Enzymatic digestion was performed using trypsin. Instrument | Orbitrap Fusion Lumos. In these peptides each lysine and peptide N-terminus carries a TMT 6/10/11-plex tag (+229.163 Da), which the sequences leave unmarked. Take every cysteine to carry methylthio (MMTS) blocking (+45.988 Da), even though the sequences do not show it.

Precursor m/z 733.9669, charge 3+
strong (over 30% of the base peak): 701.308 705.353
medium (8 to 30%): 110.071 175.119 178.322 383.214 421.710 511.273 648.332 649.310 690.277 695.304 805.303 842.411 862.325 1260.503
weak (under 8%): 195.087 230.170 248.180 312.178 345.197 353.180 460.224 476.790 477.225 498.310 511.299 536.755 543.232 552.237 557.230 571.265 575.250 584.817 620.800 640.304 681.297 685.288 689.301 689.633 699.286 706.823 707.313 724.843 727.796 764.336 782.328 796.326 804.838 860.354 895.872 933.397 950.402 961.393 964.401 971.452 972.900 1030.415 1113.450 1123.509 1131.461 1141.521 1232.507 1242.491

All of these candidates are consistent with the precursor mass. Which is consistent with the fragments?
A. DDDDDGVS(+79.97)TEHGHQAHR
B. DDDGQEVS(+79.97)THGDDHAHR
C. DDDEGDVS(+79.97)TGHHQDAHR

It's A: DDDDDGVS(+79.97)TEHGHQAHR. b and y ions matched to peaks: 18 for A, 6 for B and 6 for C.

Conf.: probable
Ions assigned: [(110.071, "imm(H)"), (175.119, "y1"), (195.087, "internal HG"), (230.170, "cleaved tag"), (312.178, "y2"), (345.197, "b1"), (353.180, "y6++"), (383.214, "y3"), (421.710, "y7++"), (460.224, "b2"), (477.225, "y8-H2O++"), (511.273, "y4"), (536.755, "y9++"), (571.265, "y10-H3PO4++"), (575.250, "b3"), (620.800, "y11-H3PO4++"), (648.332, "y5"), (649.310, "y12-H3PO4++"), (690.277, "b4"), (699.286, "b11-H3PO4++"), (701.308, "precursor-H3PO4+++"), (705.353, "y6"), (706.823, "y13-H3PO4++"), (727.796, "b12-H3PO4++"), (764.336, "y14-H3PO4++"), (796.326, "b13-H3PO4++"), (805.303, "b5"), (842.411, "y7"), (860.354, "b14-H3PO4++"), (862.325, "b6"), (895.872, "b15-H3PO4++"), (933.397, "a7"), (961.393, "b7"), (964.401, "b16-H3PO4++"), (971.452, "y8"), (1030.415, "b8-H3PO4"), (1131.461, "b9-H3PO4"), (1141.521, "y10-H3PO4"), (1260.503, "b10-H3PO4")]